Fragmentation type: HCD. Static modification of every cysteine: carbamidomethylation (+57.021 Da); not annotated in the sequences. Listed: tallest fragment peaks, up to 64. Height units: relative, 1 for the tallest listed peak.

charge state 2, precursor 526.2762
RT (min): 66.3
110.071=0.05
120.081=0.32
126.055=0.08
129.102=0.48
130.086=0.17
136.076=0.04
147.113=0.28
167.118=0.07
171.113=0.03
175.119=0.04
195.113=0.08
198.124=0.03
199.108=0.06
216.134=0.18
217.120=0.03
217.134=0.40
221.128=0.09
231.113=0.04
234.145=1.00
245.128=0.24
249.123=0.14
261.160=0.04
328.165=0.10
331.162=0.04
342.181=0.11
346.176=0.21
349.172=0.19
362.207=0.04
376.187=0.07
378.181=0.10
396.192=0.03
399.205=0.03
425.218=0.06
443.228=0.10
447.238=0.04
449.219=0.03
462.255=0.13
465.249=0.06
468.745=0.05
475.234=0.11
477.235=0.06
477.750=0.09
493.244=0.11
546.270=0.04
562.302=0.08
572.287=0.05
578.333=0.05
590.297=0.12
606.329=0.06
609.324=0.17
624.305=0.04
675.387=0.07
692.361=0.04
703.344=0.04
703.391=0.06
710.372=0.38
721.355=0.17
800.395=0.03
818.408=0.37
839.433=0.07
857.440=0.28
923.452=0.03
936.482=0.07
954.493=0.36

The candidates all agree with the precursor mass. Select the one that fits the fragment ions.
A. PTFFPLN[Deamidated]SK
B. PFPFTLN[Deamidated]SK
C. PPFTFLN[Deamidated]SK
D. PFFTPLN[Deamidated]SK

C - PPFTFLN[Deamidated]SK. Number of matched b and y ions: 12 for A, 12 for B, 14 for C and 11 for D.

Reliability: very high
What each peak is:
120.08	imm(F)
129.10	y1-H2O
130.09	y1-NH3
147.11	y1
167.12	a2
195.11	b2
216.13	y2-H2O
217.12	y2-NH3
217.13	internal PF-CO
221.13	internal FT-CO
231.11	internal FT-H2O
234.15	y2
245.13	internal PF
249.12	internal FT
261.16	internal FL
328.17	internal PFT-H2O
331.16	y3-H2O
342.18	b3
346.18	internal PFT
349.17	y3
362.21	internal TFL
376.19	internal FLN[Deamidated]
378.18	internal FTF-H2O
396.19	internal FTF
425.22	b4-H2O
443.23	b4
462.26	y4
468.75	y8-H2O^2+
477.24	internal TFLN[Deamidated]
477.75	y8^2+
493.24	internal PFTF
562.30	a5
572.29	b5-H2O
590.30	b5
606.33	internal PFTFL
609.32	y5
692.36	y6-H2O
710.37	y6
721.36	internal PFTFLN[Deamidated]
800.40	b7-H2O
818.41	b7
839.43	y7-H2O
857.44	y7
936.48	y8-H2O
954.49	y8